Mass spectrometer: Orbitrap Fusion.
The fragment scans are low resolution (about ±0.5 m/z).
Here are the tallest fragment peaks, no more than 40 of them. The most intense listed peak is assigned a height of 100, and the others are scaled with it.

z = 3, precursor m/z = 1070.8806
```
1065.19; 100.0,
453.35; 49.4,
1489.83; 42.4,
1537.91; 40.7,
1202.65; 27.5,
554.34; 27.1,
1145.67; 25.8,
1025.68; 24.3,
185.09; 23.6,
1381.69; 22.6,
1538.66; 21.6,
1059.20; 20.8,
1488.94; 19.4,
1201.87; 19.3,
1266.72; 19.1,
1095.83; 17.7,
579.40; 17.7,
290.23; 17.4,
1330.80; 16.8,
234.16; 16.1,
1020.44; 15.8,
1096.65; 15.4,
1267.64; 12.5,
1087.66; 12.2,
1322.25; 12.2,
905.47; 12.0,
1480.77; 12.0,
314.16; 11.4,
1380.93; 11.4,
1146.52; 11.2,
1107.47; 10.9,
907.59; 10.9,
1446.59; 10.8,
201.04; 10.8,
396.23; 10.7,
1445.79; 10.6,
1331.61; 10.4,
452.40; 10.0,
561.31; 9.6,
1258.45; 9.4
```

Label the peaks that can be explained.
y1 at 185.09; b2 at 234.16; y4++ at 290.23; y6++ at 396.23; y7++ at 453.35; y9++ at 554.34; y4-H2O at 561.31; y4 at 579.40; y7 at 905.47; y8 or b9 at 1020.44; y27+++ at 1025.68; prec-H2O+++ at 1065.19; y19++ or b20++ at 1095.83; y9 at 1107.47; y20++ at 1145.67; b22-H2O++ or y21++ at 1201.87; y22++ at 1266.72; y23++ at 1330.80; y24++ at 1381.69; y25++ at 1445.79; b13 at 1488.94; y27++ at 1537.91

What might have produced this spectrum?
1. K(+8.01)PSETQELVQQVLSLATQDSDNPDLR(+10.01)DR(+10.01) - secure, 99%